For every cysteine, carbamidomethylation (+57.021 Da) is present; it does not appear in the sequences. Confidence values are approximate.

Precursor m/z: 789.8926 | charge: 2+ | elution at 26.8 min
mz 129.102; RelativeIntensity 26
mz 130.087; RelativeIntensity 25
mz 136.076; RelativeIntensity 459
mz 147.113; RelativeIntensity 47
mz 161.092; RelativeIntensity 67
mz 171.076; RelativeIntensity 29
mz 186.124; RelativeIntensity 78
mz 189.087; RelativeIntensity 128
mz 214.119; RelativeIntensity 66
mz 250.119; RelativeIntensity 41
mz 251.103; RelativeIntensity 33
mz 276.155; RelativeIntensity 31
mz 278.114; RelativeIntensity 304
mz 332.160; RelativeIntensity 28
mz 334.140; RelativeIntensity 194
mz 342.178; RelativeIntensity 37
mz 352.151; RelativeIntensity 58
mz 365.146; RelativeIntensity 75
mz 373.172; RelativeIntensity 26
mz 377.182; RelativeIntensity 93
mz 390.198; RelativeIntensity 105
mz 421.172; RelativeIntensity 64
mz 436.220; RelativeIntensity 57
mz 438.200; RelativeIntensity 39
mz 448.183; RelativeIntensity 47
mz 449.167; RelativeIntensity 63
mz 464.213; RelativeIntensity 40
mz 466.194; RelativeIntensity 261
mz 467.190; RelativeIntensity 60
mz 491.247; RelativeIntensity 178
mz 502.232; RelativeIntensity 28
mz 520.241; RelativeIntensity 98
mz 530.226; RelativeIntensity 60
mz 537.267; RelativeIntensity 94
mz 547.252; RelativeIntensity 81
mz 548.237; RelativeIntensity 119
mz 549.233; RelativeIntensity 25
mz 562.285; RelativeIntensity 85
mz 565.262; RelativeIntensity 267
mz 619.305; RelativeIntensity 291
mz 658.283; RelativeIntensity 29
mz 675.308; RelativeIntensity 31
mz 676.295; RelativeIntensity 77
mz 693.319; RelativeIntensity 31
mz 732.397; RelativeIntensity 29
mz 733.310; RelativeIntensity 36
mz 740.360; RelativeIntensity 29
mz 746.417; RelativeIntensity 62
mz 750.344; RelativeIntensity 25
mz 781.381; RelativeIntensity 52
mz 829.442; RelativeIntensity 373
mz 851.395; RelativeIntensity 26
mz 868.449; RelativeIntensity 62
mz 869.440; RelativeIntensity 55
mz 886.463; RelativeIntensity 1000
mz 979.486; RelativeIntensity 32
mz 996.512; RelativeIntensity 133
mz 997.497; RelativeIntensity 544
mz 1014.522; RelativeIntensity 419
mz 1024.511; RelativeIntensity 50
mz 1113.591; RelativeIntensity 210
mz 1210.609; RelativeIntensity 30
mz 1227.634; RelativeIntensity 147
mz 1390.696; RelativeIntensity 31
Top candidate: TSYNVQGPLGATNEK (prob. 99%)
Modified residues: none; Calculated monoisotopic mass: 1577.7686 Da; Error: +1.3 ppm; Share of listed intensity explained: 92%; Backbone bonds with an ion: 12 of 14; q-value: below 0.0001; Species: Photorhabdus laumondii; Order not shown by the fragments: T1-S2, P8-L9
Explained peaks: 129.102 y(1)-H2O; 130.087 y(1)-NH3; 136.076 imm Y; 147.113 y(1); 161.092 a(2); 171.076 b(2)-H2O; 186.124 int. NV-CO; 189.087 b(2); 214.119 int. NV; 250.119 int. YN-CO; 251.103 int. SY; 276.155 y(2); 278.114 int. YN; 334.140 b(3)-H2O; 342.178 int. NVQ; 352.151 b(3); 365.146 int. SYN; 373.172 y(3)-NH3; 377.182 int. YNV; 390.198 y(3); 438.200 a(4); 448.183 b(4)-H2O; 449.167 b(4)-NH3; 464.213 int. SYNV; 466.194 b(4); 467.190 b(4) isotope; 491.247 y(4); 537.267 a(5); 547.252 b(5)-H2O; 548.237 b(5)-NH3; 549.233 b(5)-NH3 isotope; 562.285 y(5); 565.262 b(5); 619.305 y(6); 675.308 b(6)-H2O; 676.295 b(6)-NH3; 693.319 b(6); 733.310 b(7)-NH3; 750.344 b(7); 781.381 parent-NH3++; 829.442 y(8); 868.449 y(9)-H2O; 869.440 y(9)-NH3; 886.463 y(9); 996.512 y(10)-H2O; 997.497 y(10)-NH3; 1014.522 y(10); 1113.591 y(11); 1210.609 y(12)-NH3; 1227.634 y(12); 1390.696 y(13)

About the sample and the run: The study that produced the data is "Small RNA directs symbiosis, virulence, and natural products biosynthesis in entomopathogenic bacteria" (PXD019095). Material from Photorhabdus laumondii was analysed. Cell pellets lysed in deoxycholate buffer, reduced with TCEP, alkylated with chloroacetamide, trypsin digested, desalted on C18 spin columns; nanoLC C18 30 min gradient on Q Exactive Plus, label-free quantification. The digest was prepared with trypsin.